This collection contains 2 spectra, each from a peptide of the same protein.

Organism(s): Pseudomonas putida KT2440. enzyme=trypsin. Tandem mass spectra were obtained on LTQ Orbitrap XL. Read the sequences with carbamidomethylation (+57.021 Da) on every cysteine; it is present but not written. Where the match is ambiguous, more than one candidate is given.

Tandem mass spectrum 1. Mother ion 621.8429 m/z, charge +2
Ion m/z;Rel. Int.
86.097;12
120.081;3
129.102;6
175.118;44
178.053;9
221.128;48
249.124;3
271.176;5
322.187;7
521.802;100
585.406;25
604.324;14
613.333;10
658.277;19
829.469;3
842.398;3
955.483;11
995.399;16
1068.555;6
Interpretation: AEGREDIAILR 99%
Peak assignments: 175.118: y1; 585.406: y5; 829.469: y7; 521.802: y9^2; 658.277: b6; 842.398: b8; 955.483: b9; 271.176: y2-NH3; 613.333: precursor-NH3^2; 86.097: imm. L/I

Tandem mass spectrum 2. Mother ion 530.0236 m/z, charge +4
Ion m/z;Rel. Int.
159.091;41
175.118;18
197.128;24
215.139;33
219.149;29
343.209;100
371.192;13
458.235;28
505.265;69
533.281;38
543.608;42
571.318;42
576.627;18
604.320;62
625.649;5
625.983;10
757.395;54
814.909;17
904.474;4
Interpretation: ELFVDWRPYLGHAWTAR 90%
Peak assignments: 175.118: y1; 533.281: y4; 604.320: y5; 371.192: y6^2; 814.909: y13^2; 543.608: y13^3; 576.627: y14^3; 625.649: y15^3; 757.395: b12^2; 505.265: b12^3; 215.139: a2; 159.091: imm. W; 625.983: y15^3 iso1

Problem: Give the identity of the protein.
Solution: 2-oxoglutarate dehydrogenase E1 component (sucA, Q88FA9).

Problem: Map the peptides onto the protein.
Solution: ELFVDWRPYLGHAWTAR (536-552), AEGREDIAILR (842-852).

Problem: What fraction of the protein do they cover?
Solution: Coverage 3% (28/943 residues).